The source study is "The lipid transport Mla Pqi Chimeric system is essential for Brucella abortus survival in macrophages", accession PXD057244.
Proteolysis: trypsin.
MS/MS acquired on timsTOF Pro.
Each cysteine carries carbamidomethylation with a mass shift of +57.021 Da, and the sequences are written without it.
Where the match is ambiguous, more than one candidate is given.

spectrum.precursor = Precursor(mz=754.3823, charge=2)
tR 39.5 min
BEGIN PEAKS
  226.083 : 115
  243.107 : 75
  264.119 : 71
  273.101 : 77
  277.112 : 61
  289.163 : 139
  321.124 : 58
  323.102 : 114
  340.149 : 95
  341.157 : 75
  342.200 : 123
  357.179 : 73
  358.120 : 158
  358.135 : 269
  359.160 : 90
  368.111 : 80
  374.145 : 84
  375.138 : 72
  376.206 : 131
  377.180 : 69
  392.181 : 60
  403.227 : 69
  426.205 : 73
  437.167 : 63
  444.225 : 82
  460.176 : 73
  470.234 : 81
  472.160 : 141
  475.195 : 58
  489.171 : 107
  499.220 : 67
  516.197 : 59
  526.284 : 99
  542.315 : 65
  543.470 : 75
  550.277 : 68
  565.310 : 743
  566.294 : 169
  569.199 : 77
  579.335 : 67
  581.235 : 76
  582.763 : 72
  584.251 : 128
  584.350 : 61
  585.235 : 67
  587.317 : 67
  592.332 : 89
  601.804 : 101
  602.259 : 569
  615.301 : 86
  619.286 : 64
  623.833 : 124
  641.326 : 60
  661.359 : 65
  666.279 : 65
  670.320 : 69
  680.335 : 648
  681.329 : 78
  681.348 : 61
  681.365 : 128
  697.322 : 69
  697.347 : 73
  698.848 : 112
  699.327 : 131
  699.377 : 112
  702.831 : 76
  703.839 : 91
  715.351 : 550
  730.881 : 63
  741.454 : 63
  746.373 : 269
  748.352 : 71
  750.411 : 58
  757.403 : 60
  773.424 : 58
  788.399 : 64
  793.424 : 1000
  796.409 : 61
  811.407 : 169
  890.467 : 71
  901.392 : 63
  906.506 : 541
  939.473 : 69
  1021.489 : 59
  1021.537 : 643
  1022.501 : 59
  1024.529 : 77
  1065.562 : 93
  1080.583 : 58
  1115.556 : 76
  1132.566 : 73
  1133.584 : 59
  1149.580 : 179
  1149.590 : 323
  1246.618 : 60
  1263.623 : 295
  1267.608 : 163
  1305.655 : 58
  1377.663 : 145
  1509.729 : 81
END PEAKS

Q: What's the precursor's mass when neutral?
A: Result 1506.750 Da; calc: (m/z − 1.00728) × 2.

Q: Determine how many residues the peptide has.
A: Residues: 12.

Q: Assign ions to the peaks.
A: 243.11 -> internal NQ, 289.16 -> y2, 341.16 -> b3-H2O, 342.20 -> internal DII, 357.18 -> internal QDI, 358.14 -> internal NQD, 392.18 -> internal DLY, 565.31 -> y4, 566.29 -> y9-H2O^2+, 584.25 -> b5-H2O, 585.24 -> b5-NH3, 602.26 -> b5, 680.34 -> y5, 697.32 -> b6-H2O, 715.35 -> b6, 793.42 -> y6, 811.41 -> b7-NH3, 906.51 -> y7, 1021.54 -> y8, 1132.57 -> y9-NH3, 1149.59 -> y9, 1246.62 -> y10-NH3, 1263.62 -> y10, 1377.66 -> y11-NH3

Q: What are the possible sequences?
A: LMNQDIIDLYNR, 0.99

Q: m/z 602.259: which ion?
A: m/z 602.259 is due to b5, that is, the first 5 residues (LMNQD), charge 1+.